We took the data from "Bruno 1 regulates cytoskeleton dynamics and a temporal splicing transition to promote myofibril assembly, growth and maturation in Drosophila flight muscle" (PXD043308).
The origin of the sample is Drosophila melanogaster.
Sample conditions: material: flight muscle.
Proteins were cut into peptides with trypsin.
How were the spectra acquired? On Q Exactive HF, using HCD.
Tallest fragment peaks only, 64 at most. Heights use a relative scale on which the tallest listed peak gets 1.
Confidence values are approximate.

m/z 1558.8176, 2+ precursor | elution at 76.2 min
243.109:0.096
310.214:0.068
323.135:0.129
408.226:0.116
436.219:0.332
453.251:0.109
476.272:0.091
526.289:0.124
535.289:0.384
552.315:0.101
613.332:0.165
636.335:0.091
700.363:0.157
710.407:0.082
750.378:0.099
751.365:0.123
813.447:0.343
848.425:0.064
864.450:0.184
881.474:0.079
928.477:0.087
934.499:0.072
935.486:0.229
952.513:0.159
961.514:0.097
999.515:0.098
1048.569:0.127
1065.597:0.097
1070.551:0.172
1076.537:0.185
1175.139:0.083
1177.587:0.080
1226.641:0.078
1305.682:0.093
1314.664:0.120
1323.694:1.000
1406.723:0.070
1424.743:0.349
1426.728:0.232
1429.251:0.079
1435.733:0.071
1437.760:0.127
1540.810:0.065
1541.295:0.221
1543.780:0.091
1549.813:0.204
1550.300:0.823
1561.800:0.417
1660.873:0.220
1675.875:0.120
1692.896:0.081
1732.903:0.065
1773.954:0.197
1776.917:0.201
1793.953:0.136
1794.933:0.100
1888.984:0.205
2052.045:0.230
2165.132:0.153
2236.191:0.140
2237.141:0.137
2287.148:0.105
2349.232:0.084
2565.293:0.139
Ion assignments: y13 = 1323.694; precursor-NH3^2 = 1550.300; y15 = 1561.800; b5-NH3 = 535.289; y14 = 1424.743; y7 = 813.447; b4-NH3 = 436.219; b27-NH3^2 = 1426.728; y19 = 2052.045; b9-NH3 = 935.486; y16 = 1660.873; y18 = 1888.984; precursor-H2O^2 = 1549.813; b16-NH3 = 1776.917; y17 = 1773.954; b8-NH3 = 864.450; y10 = 1070.551; y5 = 613.332; b9 = 952.513; y6 = 700.363; y20 = 2165.132; b16 = 1793.953; b3-NH3 = 323.135; b10-NH3 = 1048.569; y27^2 = 1437.760; internal-PLVTD = 526.289; b7-NH3 = 751.365; b15-NH3 = 1675.875; b4 = 453.251; b22-NH3 = 2287.148; b5 = 552.315; b7-H2O = 750.378; y9 = 999.515; b10 = 1065.597; b2 = 243.109; y13-H2O = 1305.682; y15-H2O = 1543.780; b6-NH3 = 636.335; y4 = 476.272; y8 = 928.477; y22 = 2349.232; y22^2 = 1175.139; b15 = 1692.896; y27-NH3^2 = 1429.251; b8 = 881.474; y12 = 1226.641; b9-H2O = 934.499; y14-H2O = 1406.723; internal-PLV = 310.214
Peptide candidates:
- QNPLVTDLALYDIVHTPGVAADLSHIDTK, 99%
Monoisotopic mass: 3115.6190 Da | Precursor error: +0.5 ppm | Bond coverage: 21 of 28 | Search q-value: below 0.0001 | Protein's organism: Drosophila melanogaster